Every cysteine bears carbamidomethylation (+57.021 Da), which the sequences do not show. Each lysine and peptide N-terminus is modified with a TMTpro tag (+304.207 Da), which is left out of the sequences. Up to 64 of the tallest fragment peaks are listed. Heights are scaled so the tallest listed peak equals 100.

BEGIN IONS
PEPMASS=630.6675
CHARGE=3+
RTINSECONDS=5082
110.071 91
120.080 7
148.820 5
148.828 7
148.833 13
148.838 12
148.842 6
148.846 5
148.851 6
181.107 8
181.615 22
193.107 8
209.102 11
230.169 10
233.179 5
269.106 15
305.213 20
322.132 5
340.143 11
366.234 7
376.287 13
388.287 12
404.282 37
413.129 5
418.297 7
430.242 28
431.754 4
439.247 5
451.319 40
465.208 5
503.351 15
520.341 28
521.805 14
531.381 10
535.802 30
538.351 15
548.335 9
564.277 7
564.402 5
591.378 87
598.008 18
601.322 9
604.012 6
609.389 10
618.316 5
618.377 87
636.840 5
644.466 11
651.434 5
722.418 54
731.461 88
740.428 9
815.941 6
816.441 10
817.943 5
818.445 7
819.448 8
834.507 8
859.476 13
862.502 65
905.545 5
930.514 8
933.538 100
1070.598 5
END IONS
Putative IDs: {"VVDLMAHMAS[+79.9663]K": "very high"}
Modified residues: phosphorylation on S10; Calculated mass: 1888.9801 Da; Precursor mass error: +0.3 ppm; Share of listed intensity explained: 75%; Cleavages seen: 10 of 10; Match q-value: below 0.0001; Neutral mass: 1888.981 Da
Peak identities:
110.071 → H immonium
181.107 → int AH-CO
209.102 → int AH
269.106 → int HM
305.213 → intact tag
340.143 → int MAH
376.287 → a1
404.282 → b1
430.242 → y5-H3PO4++
451.319 → y1
503.351 → b2
520.341 → y2-H3PO4
535.802 → b7++
591.378 → y3-H3PO4
598.008 → p-H3PO4+++
601.322 → b8++
618.316 → y2
618.377 → b3
636.840 → b9++
722.418 → y4-H3PO4
731.461 → b4
834.507 → a5
859.476 → y5-H3PO4
862.502 → b5
905.545 → a6
930.514 → y6-H3PO4
933.538 → b6
1070.598 → b7

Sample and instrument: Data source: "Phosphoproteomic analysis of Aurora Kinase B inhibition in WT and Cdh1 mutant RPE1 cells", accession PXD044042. The biological material was derived from Homo sapiens. Conditions of this sample: strain: RPE1; material: cells; tmt mix: wild type and Cdh1 mutant, barasertib and untreated. The protease here was trypsin. The measurements used Orbitrap Eclipse as the mass spectrometer and HCD for fragmentation.